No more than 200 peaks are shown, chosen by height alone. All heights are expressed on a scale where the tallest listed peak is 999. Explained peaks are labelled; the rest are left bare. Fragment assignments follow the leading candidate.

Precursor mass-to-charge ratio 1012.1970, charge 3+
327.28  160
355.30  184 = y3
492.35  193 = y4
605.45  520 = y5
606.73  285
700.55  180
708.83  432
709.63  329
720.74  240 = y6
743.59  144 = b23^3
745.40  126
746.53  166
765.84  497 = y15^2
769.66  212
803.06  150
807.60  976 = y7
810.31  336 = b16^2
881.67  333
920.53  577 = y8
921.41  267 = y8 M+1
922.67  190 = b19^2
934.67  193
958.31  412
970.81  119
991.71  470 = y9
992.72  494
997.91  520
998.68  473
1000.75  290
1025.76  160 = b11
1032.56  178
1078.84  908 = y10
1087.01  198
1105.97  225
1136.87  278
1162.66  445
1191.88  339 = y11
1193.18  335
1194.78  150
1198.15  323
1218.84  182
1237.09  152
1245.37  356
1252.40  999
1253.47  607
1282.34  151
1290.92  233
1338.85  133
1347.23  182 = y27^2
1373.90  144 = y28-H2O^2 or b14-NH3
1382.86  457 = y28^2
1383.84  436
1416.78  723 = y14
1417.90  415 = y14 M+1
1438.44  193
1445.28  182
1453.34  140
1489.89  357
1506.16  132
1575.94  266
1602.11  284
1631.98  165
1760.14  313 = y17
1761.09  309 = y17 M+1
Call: (carb)-KVADALANAAGHLDDLPGALSALSDLHAHK - 60%; else K(carb)VADALANAAGHLDDLPGALSALSDLHAHK - 20%
Too few site-determining ions to place the modification firmly.
Measured neutral mass: 3033.569 Da

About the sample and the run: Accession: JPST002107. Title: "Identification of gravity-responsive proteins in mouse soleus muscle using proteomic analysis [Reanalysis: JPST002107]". The sample was prepared from Mus musculus. enzyme=trypsin. Instrument | LTQ Orbitrap Elite. MS2 resolution: low (0.5 m/z tolerance).